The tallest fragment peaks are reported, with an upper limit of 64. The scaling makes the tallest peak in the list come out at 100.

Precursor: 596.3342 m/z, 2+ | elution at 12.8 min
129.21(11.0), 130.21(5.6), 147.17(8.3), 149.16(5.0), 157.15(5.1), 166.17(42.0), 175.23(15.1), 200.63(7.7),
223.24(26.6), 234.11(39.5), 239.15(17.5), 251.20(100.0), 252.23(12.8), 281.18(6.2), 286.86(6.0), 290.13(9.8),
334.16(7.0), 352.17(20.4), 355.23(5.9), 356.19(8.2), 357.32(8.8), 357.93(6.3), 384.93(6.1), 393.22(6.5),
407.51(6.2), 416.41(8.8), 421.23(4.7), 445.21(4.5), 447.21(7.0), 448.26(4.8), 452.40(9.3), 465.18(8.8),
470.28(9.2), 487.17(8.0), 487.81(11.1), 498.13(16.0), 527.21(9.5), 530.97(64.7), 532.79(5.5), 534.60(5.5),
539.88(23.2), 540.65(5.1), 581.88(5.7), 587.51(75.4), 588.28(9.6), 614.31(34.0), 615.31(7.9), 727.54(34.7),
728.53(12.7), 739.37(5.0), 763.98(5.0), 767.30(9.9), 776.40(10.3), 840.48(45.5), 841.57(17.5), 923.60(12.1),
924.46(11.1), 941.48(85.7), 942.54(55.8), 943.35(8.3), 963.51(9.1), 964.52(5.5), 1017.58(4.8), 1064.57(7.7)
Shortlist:
#1 IHTILSNTHR (prob. 99%)
Chemical formula: C51H86N18O15
Theoretical neutral mass: 1190.6520 Da
Source protein: Plexin domain-containing protein 1 (PLXDC1, Q8IUK5)
Neutral mass: 1190.654 Da
Residues the ladder does not order: N7-H9
Explained peaks: 157.15 [y1-H2O+], 175.23 [y1+], 223.24 [a2+], 251.20 [b2+], 334.16 [b3-H2O+], 352.17 [b3+], 355.23 [y6-H2O++], 447.21 [b4-H2O+], 465.18 [b4+], 527.21 [y4+], 530.97 [y9-H2O++], 539.88 [y9++], 587.51 [p-H2O++], 614.31 [y5+], 615.31 [y5+ M+1], 727.54 [y6+], 728.53 [y6+ M+1], 840.48 [y7+], 841.57 [y7+ M+1], 923.60 [y8-H2O+], 941.48 [y8+], 942.54 [y8+ M+1], 1017.58 [b9+]

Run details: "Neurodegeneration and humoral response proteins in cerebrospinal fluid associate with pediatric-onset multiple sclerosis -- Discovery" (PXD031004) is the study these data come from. Sample: Homo sapiens. Experimental condition: material: cerebrospinal fluid; time: first demyelinating attack. The proteins underwent trypsin digestion. Acquisition instrument: Orbitrap Fusion. Low-resolution MS/MS; allow 0.5 m/z on fragment masses.